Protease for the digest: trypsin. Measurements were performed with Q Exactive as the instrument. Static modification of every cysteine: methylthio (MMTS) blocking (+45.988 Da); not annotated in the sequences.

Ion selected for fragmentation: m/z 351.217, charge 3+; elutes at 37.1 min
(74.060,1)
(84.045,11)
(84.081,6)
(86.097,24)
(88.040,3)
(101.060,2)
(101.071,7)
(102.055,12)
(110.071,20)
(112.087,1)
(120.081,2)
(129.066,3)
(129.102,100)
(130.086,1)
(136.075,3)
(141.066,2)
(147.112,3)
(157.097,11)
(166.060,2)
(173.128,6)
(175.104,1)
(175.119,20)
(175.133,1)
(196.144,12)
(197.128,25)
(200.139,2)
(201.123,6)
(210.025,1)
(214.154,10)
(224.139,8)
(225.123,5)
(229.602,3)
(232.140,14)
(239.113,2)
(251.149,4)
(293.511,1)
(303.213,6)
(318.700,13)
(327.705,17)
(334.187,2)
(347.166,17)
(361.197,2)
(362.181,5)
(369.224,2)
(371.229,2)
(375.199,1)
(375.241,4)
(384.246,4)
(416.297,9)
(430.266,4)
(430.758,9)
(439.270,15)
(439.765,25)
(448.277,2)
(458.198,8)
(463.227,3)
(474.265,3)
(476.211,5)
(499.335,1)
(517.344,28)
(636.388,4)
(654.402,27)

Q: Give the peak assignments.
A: 175.119 [y1 +R]; 303.213 [y2 +K]; 416.297 [y3 +L]; 517.344 [y4 +T]; 654.402 [y5 +H]; 327.705 [y5^2]; 384.246 [y6^2 +I]; 448.277 [y7^2 +Q]; 157.097 [b2 +GV]; 200.139 [y3-NH3^2]; 499.335 [y4-H2O]; 636.388 [y5-H2O]; 318.700 [y5-H2O^2]; 375.241 [y6-H2O^2]; 439.765 [y7-NH3^2]; 129.102 [a2]; 239.113 [HT internal]; 251.149 [IH internal]; 74.060 [T immonium]; 84.045 [Q-NH3 immonium]; 84.081 [K-NH3 immonium]; 86.097 [L/I immonium]; 101.071 [Q immonium]; 110.071 [H immonium]; 112.087 [R-NH3 immonium]

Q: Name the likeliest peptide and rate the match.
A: {"GVQIHTLKR": "99%"}